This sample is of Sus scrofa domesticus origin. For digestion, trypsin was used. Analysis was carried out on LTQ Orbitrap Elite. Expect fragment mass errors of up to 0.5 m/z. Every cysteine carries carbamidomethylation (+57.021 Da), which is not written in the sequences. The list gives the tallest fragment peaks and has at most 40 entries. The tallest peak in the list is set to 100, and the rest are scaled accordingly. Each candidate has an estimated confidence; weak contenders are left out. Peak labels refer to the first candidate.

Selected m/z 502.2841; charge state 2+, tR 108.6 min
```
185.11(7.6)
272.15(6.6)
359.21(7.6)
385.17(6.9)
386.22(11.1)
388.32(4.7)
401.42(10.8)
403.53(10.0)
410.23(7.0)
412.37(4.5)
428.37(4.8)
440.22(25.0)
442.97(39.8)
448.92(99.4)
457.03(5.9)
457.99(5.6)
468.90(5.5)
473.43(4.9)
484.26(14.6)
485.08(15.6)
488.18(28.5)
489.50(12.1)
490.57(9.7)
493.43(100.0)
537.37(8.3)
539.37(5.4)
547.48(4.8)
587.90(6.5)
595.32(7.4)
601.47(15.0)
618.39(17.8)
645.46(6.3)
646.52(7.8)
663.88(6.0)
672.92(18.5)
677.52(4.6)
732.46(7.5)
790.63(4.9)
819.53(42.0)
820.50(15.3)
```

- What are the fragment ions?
  359.21  y3 +ALR
488.18  y4 +E
601.47  y5 +L
732.46  y6 +M
819.53  y7 +S
410.23  y7++
185.11  b2 +LA
272.15  b3 +S
645.46  b6 +MLE
401.42  y7-H2O++
385.17  b4-H2O
493.43  parent-H2O++
820.50  y7 isotope

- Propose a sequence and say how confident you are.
  * LASMLEALR, confident, 99%